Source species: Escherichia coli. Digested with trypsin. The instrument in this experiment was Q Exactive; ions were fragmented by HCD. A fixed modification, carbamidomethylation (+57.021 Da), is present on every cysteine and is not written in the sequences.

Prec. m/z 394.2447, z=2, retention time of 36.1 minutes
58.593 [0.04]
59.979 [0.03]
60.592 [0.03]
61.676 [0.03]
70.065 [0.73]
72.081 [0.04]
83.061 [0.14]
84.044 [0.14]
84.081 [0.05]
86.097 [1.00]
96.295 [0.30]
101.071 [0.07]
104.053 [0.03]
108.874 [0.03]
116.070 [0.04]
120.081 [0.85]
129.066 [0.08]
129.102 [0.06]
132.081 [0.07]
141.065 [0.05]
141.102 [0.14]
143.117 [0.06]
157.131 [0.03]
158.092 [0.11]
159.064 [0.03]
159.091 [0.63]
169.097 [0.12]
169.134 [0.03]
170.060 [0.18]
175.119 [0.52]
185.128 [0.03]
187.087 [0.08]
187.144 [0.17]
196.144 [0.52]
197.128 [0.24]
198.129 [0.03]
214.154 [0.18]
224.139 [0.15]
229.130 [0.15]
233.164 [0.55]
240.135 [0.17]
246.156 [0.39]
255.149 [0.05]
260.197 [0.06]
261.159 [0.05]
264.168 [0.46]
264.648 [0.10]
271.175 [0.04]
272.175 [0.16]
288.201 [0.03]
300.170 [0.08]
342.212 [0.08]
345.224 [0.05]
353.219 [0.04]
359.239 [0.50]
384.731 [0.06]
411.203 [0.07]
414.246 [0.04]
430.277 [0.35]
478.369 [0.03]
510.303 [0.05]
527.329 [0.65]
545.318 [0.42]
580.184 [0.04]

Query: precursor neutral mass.
786.475 Da, from (m/z − 1.00728) × 2.

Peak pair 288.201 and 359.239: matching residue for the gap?
Gap of 71.038 observed, consistent with residue mass 71.037 for alanine (A).

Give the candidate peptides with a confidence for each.
FIPAALR
P(correct): 98%
Next best: none close

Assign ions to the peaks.
70.07 = imm. P; 86.10 = imm. L/I; 120.08 = imm. F; 141.10 = internal PA-CO; 157.13 = internal AL-CO; 158.09 = y1-NH3; 169.10 = internal PA; 175.12 = y1; 185.13 = internal AL; 233.16 = a2; 240.14 = internal PAA; 261.16 = b2; 264.17 = y5++; 271.18 = y2-NH3; 288.20 = y2; 342.21 = y3-NH3; 353.22 = internal IPAA; 359.24 = y3; 430.28 = y4; 510.30 = y5-NH3; 527.33 = y5

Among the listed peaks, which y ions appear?
y1, y2, y3, y4 and y5.

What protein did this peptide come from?
Uncharacterized protein YgfM (ygfM, P64558), residues 80 to 86.

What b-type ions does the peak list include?
b2.